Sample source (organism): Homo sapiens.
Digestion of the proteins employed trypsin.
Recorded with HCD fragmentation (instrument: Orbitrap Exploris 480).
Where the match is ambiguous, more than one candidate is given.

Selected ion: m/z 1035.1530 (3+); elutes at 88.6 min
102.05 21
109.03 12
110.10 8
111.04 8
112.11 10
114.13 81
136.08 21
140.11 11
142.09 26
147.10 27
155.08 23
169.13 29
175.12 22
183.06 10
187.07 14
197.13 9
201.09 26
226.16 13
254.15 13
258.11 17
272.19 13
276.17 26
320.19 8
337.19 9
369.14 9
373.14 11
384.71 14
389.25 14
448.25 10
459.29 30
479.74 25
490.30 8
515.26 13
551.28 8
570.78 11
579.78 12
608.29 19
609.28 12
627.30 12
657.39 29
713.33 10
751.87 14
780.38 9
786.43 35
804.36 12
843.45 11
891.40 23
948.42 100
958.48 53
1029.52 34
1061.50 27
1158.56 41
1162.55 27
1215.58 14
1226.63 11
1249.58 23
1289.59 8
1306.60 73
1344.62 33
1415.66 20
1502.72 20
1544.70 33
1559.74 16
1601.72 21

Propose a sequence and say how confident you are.
[TMTpro]-PGPTEGDAEGEAEGPVGSTLGSY[Phospho]ATLTR
Assignment confidence: 99%

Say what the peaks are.
y1 at 175.12 | y2 at 276.17 | y3 at 389.25 | y4 at 490.30 | y6 at 804.36 | y7 at 891.40 | y8 at 948.42 | y9 at 1061.50 | y10 at 1162.55 | y11 at 1249.58 | y12 at 1306.60 | y14 at 1502.72 | y14++ at 751.87 | y15 at 1559.74 | y15++ at 780.38 | b2 at 459.29 | b4 at 657.39 | b5 at 786.43 | b6 at 843.45 | b7 at 958.48 | b8 at 1029.52 | b9 at 1158.56 | b10 at 1215.58 | b11 at 1344.62 | b12 at 1415.66 | b13 at 1544.70 | b14 at 1601.72 | GP internal at 155.08 | PV-CO internal at 169.13 | EG internal at 187.07 | PV internal at 197.13 | AE internal at 201.09 | GPV internal at 254.15 | AEG internal at 258.11 | EGDA internal at 373.14 | immonium E at 102.05 | immonium Y at 136.08

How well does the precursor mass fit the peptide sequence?
Since the calculated m/z is 1035.1525, the error works out to +0.5 ppm.

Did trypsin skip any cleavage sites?
Missed cleavages: none.

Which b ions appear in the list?
b2, b4, b5, b6, b7, b8, b9, b10, b11, b12, b13 and b14.